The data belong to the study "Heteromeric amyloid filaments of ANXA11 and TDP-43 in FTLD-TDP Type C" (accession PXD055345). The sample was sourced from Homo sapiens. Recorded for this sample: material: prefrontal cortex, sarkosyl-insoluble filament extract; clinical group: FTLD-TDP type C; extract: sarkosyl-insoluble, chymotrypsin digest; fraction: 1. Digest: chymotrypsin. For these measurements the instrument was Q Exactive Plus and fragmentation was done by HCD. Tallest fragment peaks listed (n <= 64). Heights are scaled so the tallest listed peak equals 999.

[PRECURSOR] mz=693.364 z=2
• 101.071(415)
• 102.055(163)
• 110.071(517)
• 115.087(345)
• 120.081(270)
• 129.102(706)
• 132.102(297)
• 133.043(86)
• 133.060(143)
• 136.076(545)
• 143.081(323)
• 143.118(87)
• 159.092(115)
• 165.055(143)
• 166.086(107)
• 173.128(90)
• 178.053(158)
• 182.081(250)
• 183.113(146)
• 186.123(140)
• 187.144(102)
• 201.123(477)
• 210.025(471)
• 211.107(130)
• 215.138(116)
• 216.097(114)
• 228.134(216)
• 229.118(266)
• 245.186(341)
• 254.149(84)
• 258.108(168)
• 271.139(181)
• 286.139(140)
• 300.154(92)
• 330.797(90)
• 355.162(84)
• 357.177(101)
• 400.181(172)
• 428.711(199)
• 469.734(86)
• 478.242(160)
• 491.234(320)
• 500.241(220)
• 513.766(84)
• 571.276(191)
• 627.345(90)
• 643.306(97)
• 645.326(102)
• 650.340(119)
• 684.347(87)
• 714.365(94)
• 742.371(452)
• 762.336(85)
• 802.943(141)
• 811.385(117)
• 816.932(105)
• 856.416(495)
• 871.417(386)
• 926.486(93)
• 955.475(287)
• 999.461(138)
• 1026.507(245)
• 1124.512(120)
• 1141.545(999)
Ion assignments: 132.10 [y1], 245.19 [y2], 143.08 [b2], 271.14 [b3], 400.18 [b4], 643.31 [b6], 742.37 [b7], 856.42 [b8], 428.71 [b8^2], 955.48 [b9], 478.24 [b9^2], 1026.51 [b10], 513.77 [b10^2], 1141.55 [b11], 571.28 [b11^2], 469.73 [b9-NH3^2], 1124.51 [b11-NH3], 115.09 [a2], 286.14 [int(VAD)], 300.15 [int(ADI)], 101.07 [Q immonium], 102.06 [E immonium]
Match: AAQEDKVNVADIL (prob. 99%)
Mods: none | Chemical formula: C59H100N16O22 | Intensity explained: 42% | Backbone bonds with an ion: 10 of 12 | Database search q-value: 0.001 | Species: Homo sapiens | Observed mass: 1384.713 Da | Order not fixed by the main ion series: D5-K6